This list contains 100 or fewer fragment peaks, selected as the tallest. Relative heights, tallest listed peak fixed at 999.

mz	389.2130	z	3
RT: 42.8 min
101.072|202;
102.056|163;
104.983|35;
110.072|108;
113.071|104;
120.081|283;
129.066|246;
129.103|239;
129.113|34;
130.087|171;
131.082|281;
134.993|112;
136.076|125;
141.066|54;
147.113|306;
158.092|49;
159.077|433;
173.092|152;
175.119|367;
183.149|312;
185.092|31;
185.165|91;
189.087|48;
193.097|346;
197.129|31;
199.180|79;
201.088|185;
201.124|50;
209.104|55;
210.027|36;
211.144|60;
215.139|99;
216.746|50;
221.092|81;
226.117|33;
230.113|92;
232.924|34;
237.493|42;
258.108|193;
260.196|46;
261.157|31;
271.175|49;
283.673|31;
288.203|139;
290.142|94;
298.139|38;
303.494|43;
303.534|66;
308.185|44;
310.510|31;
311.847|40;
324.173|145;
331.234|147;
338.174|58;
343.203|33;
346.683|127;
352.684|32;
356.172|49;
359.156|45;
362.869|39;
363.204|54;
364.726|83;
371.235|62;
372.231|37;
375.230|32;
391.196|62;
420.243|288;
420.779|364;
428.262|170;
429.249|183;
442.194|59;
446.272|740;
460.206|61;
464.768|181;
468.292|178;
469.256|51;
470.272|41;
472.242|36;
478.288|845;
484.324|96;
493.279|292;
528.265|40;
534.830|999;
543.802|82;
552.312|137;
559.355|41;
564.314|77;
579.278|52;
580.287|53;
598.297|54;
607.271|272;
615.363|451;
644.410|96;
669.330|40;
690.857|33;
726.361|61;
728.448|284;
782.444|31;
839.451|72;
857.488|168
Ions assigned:
mz,ion
102.056,imm(E)
120.081,imm(F)
129.113,imm(R)
158.092,y1-NH3
173.092,b3++
175.119,y1
189.087,a2
271.175,y2-NH3
288.203,y2
428.262,y4-H2O
429.249,y4-NH3
442.194,b4-H2O
446.272,y4
460.206,b4
559.355,y5
579.278,a5
607.271,b5
Plausible peptides:
1. SEKDFLGTIR (99%)
Theoretical neutral mass: 1164.6139 Da
Precursor mass error: +2.8 ppm
Bond coverage: 6 of 9
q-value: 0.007
From protein: Sugar phosphate isomerase/epimerase (KB449_27810, A0ABT6TRC8)
Position in protein: 17-26
Observed mass: 1164.617 Da

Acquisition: The analysed material came from Cohnella sp. Culture supernatants in LDS buffer, short NuPAGE run, in-gel trypsin digestion; nanoLC C18 110 min gradient on Q Exactive HF-X, positive DDA HCD; MaxQuant LFQ. Proteins were cut into peptides with trypsin. Spectra were acquired by HCD fragmentation.